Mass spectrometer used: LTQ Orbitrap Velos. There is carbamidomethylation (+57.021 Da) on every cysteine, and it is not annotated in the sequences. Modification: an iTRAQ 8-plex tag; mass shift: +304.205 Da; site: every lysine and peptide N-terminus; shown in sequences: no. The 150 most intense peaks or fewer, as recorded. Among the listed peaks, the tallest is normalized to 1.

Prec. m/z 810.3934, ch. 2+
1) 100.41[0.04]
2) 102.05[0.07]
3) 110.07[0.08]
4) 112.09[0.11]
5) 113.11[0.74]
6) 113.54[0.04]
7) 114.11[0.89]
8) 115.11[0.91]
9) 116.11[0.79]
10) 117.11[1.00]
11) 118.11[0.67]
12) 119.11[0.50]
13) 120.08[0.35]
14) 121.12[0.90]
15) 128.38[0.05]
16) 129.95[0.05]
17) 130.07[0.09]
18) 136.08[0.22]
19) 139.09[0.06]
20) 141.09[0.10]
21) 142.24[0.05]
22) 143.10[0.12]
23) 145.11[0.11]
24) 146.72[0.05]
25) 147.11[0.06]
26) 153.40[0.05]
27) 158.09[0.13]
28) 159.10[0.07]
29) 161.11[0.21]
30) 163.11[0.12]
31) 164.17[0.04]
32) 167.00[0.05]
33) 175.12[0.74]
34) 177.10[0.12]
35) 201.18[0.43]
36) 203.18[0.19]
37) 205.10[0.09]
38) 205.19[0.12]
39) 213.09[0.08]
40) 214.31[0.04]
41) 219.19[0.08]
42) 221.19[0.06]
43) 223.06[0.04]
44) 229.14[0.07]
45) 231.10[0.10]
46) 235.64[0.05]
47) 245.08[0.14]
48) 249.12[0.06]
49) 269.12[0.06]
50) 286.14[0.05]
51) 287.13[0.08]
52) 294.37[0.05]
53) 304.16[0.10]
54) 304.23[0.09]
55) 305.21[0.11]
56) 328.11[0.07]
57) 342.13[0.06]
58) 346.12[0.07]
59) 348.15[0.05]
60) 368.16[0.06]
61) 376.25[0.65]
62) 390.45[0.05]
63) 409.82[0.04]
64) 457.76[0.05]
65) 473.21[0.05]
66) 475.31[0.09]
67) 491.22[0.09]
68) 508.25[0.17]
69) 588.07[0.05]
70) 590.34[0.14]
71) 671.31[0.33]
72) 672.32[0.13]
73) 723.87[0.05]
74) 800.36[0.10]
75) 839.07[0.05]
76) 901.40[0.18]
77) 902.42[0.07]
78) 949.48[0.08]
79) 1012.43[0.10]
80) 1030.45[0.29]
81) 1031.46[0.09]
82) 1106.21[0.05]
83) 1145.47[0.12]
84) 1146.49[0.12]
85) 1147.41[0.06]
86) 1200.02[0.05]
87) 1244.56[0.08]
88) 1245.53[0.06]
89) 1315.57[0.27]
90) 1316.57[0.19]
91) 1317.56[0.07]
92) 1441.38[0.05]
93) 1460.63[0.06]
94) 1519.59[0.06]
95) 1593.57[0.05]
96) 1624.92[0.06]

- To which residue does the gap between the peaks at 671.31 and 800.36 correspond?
  Here the gap is 129.05, a match for glutamate (E) with its residue mass of 129.04.

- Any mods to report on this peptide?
  None to report.

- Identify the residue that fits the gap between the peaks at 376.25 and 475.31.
  Spacing 99.06 -> valine (V), residue mass 99.07.

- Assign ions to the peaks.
  175.12 = y1 +R, 304.16 = y2 +E, 508.25 = y4 +GF, 671.31 = y5 +Y, 800.36 = y6 +E, 901.40 = y7 +T, 1030.45 = y8 +E, 1145.47 = y9 +D, 1244.56 = y10 +V, 376.25 = b1 +A, 475.31 = b2 +V, 590.34 = b3 +D, 949.48 = b6 +ETE, 158.09 = y1-17, 287.13 = y2-17, 491.22 = y4-17, 1012.43 = y8-18, 177.10 = int GF-28, 205.10 = int GF, 213.09 = int ET-18, 231.10 = int ET, 245.08 = int DE, 328.11 = int DET-18, 346.12 = int DET, 368.16 = int YGF, 102.05 = immonium E, 112.09 = immonium R-17, 136.08 = immonium Y, 113.11 = tag reporter, 114.11 = tag reporter, 115.11 = tag reporter, 116.11 = tag reporter, 117.11 = tag reporter, 118.11 = tag reporter, 119.11 = tag reporter, 121.12 = tag reporter, 672.32 = y5 isotope, 1031.46 = y8 isotope, 1146.49 = y9 isotope

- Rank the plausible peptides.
  1. AVDETEYGFER	secure, 99%